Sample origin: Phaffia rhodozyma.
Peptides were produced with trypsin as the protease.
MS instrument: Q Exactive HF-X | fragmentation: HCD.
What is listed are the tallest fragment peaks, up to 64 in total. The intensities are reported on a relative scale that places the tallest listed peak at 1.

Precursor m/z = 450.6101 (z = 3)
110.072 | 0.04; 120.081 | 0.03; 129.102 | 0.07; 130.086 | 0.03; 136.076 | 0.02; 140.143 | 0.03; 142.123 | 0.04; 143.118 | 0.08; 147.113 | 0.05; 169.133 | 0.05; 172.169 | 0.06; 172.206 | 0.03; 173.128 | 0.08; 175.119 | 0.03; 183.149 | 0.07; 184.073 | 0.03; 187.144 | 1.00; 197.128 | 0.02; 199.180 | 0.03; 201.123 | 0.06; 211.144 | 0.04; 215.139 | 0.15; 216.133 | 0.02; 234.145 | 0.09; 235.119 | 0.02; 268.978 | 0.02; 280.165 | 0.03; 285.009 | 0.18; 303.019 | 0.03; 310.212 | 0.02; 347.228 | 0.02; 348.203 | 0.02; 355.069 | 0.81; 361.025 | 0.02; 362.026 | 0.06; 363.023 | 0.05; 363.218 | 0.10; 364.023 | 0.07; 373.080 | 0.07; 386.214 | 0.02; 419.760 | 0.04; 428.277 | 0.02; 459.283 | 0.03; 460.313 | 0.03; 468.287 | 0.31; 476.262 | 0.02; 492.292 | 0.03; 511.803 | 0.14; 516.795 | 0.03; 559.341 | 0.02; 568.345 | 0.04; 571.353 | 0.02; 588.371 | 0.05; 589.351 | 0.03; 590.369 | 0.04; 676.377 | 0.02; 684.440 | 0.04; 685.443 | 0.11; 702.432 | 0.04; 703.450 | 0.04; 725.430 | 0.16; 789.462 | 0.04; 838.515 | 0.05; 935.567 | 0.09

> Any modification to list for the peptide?
Nope.

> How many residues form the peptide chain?
12 amino acid residues.

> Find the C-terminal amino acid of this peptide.
It is lysine (K).

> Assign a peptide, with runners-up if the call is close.
TILSPLHQLLSK
Confidence: 0.99

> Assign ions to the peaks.
110.072 [imm H] | 129.102 [y1-H2O] | 130.086 [y1-NH3] | 147.113 [y1] | 173.128 [int. LS-CO] | 183.149 [int. PL-CO] | 187.144 [a2] | 197.128 [b2-H2O] | 201.123 [int. LS] | 211.144 [int. PL] | 215.139 [b2] | 216.133 [y2-H2O] | 234.145 [y2] | 310.212 [b3-H2O] | 347.228 [y3] | 348.203 [int. PLH] | 363.218 [y6²⁺] | 419.760 [y7²⁺] | 459.283 [y8-H2O²⁺] | 460.313 [y4] | 468.287 [y8²⁺] | 476.262 [int. PLHQ] | 492.292 [int. LHQL] | 511.803 [y9²⁺] | 559.341 [y10-H2O²⁺] | 568.345 [y10²⁺] | 588.371 [y5] | 702.432 [int. PLHQLL] | 725.430 [y6] | 838.515 [y7] | 935.567 [y8]